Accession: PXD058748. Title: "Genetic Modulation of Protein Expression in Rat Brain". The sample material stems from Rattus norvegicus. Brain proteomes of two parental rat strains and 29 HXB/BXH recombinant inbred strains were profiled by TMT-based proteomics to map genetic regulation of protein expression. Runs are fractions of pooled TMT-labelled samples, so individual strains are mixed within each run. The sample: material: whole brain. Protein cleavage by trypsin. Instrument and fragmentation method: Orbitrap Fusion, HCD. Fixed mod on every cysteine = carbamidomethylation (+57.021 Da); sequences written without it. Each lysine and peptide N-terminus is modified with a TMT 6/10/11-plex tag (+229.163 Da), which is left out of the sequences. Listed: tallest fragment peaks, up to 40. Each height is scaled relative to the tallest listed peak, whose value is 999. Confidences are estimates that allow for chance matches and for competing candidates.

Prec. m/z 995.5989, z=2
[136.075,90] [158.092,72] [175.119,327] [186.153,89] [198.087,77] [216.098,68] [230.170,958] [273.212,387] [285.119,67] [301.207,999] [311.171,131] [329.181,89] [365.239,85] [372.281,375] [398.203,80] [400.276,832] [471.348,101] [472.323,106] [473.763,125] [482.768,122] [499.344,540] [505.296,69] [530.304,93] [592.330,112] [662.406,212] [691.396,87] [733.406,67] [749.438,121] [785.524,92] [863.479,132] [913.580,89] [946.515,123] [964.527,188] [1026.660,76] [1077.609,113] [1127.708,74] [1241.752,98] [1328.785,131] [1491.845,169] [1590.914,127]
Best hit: AVVYSNTIQSIIAIIR
Reliability: 99%
Mods: only the fixed ones | Elemental formula: C88[13C]4H157N22[15N]O25 | Error: +0.3 ppm | Matched intensity: 87% | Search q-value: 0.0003 | Protein: Guanine nucleotide-binding protein G(i) subunit alpha-1 (Gnai1, P10824) | Protein positions: 71-86 | Taxon: Rattus norvegicus | Observed mass: 1989.183 Da
Peak annotations:
136.08,imm. Y
158.09,y1-NH3
175.12,y1
198.09,internal-NT-H2O
216.10,internal-NT
230.17,tag ion
273.21,a1
301.21,b1
311.17,internal-NTI-H2O
329.18,internal-NTI
372.28,a2
400.28,b2
471.35,a3
472.32,y4
499.34,b3
662.41,b4
749.44,b5
785.52,y7
863.48,b6
913.58,y8
946.52,b7-H2O
964.53,b7
1026.66,y9
1077.61,b8
1127.71,y10
1241.75,y11
1328.79,y12
1491.85,y13
1590.91,y14